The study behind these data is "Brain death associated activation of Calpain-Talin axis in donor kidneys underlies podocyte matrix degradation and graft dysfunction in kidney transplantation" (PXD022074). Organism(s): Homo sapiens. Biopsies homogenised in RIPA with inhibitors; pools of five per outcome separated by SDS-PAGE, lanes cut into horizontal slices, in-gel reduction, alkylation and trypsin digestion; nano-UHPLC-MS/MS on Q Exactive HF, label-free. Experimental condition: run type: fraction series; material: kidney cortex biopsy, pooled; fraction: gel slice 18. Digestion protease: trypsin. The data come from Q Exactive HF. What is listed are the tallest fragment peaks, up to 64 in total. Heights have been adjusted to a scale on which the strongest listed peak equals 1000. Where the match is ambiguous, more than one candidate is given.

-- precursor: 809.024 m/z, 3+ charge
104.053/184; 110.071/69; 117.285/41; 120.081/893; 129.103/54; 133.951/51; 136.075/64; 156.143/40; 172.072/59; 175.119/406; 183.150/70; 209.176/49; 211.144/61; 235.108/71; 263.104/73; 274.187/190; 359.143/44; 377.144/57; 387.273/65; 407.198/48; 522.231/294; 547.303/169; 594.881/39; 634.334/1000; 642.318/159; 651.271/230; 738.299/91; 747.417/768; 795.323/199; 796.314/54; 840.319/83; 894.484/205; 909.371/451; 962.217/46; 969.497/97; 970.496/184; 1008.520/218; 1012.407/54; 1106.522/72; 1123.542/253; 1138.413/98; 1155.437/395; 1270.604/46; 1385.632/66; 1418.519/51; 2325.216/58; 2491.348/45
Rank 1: RYSDESGNMDFDNFISC[Carbamidomethyl]LVR
Probability correct: 99%
Mods: carbamidomethylation on C17 | Molecular formula: C102H153N29O36S2 | Intensity explained: 83% | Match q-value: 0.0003 | Taxon: Homo sapiens | Residues whose order the peaks leave open: R1-S3
Fragment matches: 175.12 -> y1 +R | 274.19 -> y2 +V | 387.27 -> y3 +L | 547.30 -> y4 +C[Carbamidomethyl] | 634.33 -> y5 +S | 747.42 -> y6 +I | 894.48 -> y7 +F | 1008.52 -> y8 +N | 1123.54 -> y9 +D | 1270.60 -> y10 +F | 1385.63 -> y11 +D | 407.20 -> b3 +RYS | 522.23 -> b4 +D | 651.27 -> b5 +E | 738.30 -> b6 +S | 795.32 -> b7 +G | 909.37 -> b8 +N | 1155.44 -> b10 +MD | 1106.52 -> y9-NH3 | 1138.41 -> b10-NH3 | 172.07 -> internal GN | 235.11 -> internal DF-CO | 263.10 -> internal DF | 377.14 -> internal FDN | 104.05 -> immonium M | 120.08 -> immonium F | 136.08 -> immonium Y